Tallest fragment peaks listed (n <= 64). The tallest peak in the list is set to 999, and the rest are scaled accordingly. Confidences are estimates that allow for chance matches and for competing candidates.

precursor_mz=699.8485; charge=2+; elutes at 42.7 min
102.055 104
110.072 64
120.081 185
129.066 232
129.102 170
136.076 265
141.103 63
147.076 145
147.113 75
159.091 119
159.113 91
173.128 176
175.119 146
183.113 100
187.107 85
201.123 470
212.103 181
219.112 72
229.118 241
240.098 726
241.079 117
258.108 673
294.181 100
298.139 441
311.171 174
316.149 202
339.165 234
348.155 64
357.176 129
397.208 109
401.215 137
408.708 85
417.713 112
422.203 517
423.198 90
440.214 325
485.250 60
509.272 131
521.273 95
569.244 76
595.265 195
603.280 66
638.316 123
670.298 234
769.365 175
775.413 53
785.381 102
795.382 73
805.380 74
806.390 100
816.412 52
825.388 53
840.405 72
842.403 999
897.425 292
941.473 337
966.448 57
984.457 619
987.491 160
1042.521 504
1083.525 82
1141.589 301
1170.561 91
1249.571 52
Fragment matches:
147.113,y(1)
294.181,y(2)
509.272,y(4)
638.316,y(5)
785.381,y(6)
842.403,y(7)
941.473,y(8)
1042.521,y(9)
1141.589,y(10)
258.108,b(2)
357.176,b(3)
129.102,y(1)-H2O
240.098,b(2)-H2O
241.079,b(2)-NH3
339.165,b(3)-H2O
440.214,b(4)-H2O
102.055,a(1)
173.128,int VT-CO
183.113,int VT-H2O
201.123,int VT
120.081,imm(F)
Peptide: EQVTVGFENTFK, probability 0.99
PTMs: none
Formula: C63H95N15O21
Monoisotopic mass: 1397.6827 Da
Mass error: -0.2 ppm
Share of listed intensity explained: 49%
Bonds covered: 9 of 11
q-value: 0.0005
From protein: Prostaglandin reductase 1 (PSYICH_LOCUS10898, A0A9P0D6N1)
Residues: 305-316
Species: Psylliodes chrysocephalus
Observed mass: 1397.682 Da
Order not fixed by the main ion series: E1-Q2, N9-T10
Probably co-isolated: DLSVSGAVTAC(+57.02)YR [z=2] - y(1) 175.119, b(2) 229.118, b(3) 316.149, y(5) 670.298, y(6) 769.365, y(7) 840.405, y(8) 897.425, y(9) 984.457, y(10) 1083.525, y(11) 1170.561

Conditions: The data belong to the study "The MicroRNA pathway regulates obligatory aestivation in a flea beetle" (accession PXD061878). Biological source: Psylliodes chrysocephalus. Sample conditions: material: whole body, adult females (pool of 4). The proteins had been digested by trypsin. Note that the data were acquired on Q Exactive with HCD fragmentation.